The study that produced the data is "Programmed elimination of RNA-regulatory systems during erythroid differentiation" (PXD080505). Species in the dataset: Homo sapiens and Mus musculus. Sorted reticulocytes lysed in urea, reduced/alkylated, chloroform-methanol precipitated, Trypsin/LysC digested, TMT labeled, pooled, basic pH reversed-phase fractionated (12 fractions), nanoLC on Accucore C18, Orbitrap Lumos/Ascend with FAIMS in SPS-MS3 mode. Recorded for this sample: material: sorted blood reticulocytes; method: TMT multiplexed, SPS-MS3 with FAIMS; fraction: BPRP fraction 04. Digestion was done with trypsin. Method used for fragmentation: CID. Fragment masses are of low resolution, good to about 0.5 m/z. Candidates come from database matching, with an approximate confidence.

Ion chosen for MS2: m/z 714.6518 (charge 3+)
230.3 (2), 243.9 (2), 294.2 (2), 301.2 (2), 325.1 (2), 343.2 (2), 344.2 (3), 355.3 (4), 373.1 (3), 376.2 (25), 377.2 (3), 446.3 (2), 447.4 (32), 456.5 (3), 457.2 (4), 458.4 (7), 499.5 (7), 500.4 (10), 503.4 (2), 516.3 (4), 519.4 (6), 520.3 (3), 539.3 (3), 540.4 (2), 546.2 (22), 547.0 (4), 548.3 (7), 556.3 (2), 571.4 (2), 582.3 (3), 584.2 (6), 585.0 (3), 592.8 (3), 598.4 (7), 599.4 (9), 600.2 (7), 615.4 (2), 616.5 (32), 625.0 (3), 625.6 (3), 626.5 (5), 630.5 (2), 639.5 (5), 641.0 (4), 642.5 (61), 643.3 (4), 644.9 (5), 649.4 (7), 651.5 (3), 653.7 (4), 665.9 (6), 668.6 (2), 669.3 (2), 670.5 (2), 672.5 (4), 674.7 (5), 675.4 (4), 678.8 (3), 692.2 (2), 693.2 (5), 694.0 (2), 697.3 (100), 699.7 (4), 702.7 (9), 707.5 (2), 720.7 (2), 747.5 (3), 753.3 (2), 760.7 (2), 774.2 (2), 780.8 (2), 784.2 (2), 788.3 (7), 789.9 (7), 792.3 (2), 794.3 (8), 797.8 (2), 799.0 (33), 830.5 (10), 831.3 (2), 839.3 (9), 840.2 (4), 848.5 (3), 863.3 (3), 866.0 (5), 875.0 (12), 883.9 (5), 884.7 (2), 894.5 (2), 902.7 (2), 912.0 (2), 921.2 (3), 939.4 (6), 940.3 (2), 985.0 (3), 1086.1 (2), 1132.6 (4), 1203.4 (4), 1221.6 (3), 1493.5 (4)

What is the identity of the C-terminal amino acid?
K = lysine.

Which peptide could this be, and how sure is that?
(ac)-MENEFTYEDYETTAK(tmt), secure

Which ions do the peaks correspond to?
y1 at 376.2, y1 iso1 at 377.2, y2 at 447.4, b4 at 546.2, b4 iso1 at 547.0, y3 at 548.3, y4 at 649.4, b5 at 693.2, b5 iso1 at 694.0, b6 at 794.3, b12(2+) at 797.8, y11(2+) at 799.0, b13-H2O(2+) at 839.3, b14-H2O(2+) at 875.0, b14(2+) at 883.9, b7-H2O at 939.4, y14(2+) at 985.0, b11 at 1493.5

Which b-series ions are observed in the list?
b4, b5, b6, b11, b12 and b14.

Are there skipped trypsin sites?
There are none.

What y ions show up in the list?
y1, y2, y3, y4, y11 and y14.